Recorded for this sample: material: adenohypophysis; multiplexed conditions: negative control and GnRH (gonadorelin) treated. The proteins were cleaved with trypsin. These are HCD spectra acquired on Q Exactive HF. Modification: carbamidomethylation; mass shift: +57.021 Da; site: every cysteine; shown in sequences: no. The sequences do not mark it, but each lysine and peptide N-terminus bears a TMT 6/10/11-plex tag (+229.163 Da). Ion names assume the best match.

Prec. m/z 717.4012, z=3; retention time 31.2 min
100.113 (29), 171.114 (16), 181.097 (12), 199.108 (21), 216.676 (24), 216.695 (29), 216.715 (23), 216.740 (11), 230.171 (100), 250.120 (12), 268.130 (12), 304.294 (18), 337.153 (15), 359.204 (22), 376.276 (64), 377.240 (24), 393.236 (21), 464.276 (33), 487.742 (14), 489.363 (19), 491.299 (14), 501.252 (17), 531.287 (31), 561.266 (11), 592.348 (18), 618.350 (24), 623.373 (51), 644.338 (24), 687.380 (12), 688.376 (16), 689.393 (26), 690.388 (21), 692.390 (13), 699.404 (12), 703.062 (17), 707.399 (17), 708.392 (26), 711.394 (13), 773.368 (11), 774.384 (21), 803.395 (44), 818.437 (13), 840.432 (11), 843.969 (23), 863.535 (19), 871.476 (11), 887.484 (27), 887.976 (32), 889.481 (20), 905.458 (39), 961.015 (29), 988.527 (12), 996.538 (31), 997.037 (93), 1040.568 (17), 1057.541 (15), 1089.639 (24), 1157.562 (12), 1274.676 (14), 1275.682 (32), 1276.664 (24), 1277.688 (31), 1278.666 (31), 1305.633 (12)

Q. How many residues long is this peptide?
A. It has 15 residues.

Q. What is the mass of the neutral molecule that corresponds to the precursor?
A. With 1.00728 as the proton mass, (m/z − 1.00728) × 3 = 2149.182 Da.

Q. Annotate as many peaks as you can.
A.
376.276  y1 +K
489.363  y2 +L
863.535  y6
1089.639  y8 +PE
623.373  y9++ +R
843.969  y13++
887.484  y14++ +S
377.240  b1 +F
464.276  b2 +S
905.458  b6
531.287  b7++ +R
644.338  b9++ +PE
887.976  b14++
773.368  b12-NH3++
711.394  precursor-H2O+++
230.171  cleaved tag

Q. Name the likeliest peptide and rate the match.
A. FSPTQDRPESSTVLK (prob. 99%)